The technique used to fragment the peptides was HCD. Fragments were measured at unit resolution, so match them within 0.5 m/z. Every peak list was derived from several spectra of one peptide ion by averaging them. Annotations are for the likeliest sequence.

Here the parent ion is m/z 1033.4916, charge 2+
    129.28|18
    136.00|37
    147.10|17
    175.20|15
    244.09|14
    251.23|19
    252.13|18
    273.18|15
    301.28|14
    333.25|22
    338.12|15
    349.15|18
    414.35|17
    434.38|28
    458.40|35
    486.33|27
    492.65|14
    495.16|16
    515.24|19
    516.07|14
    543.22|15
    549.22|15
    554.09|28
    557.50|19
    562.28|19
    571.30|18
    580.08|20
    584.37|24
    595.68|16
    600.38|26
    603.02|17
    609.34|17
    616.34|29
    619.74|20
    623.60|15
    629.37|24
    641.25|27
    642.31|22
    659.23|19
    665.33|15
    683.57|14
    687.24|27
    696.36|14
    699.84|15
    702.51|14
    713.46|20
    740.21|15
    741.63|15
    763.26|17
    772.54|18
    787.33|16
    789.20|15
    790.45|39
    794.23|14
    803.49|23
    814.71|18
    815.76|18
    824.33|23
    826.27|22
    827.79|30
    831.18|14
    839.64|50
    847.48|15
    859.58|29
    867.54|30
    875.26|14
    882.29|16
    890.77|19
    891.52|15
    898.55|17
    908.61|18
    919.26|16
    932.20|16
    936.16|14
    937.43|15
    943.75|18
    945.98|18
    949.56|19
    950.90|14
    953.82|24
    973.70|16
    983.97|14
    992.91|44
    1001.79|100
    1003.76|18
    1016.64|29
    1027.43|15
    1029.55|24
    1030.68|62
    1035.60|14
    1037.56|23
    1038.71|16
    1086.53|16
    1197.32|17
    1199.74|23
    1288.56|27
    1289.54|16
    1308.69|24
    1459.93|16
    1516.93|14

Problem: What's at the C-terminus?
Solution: It is lysine (K).

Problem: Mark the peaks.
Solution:
| m/z | ion |
|---|---|
| 147.10 | y1 |
| 333.25 | y2 |
| 434.38 | y3 |
| 562.28 | y4 |
| 867.54 | y7 |
| 1037.56 | y9 |
| 1308.69 | y12 |
| 859.58 | y17++ |
| 349.15 | b3 |
| 486.33 | b4 |
| 543.22 | b5 |
| 600.38 | b6 |
| 687.24 | b7 |
| 1029.55 | b11 |
| 1086.53 | b12 |
| 1199.74 | b13 |
| 898.55 | b10-H2O |
| 458.40 | a4 |
| 515.24 | a5 or b11++ |
| 136.00 | immonium Y |
| 1038.71 | y9 isotope |

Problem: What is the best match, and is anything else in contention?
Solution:
#1 NAYHGGSAGTIGLTGM[Oxidation]QTWK | near certain

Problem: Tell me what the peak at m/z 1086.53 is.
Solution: m/z 1086.53 represents b12, namely the first 12 residues (NAYHGGSAGTIG), charge 1+.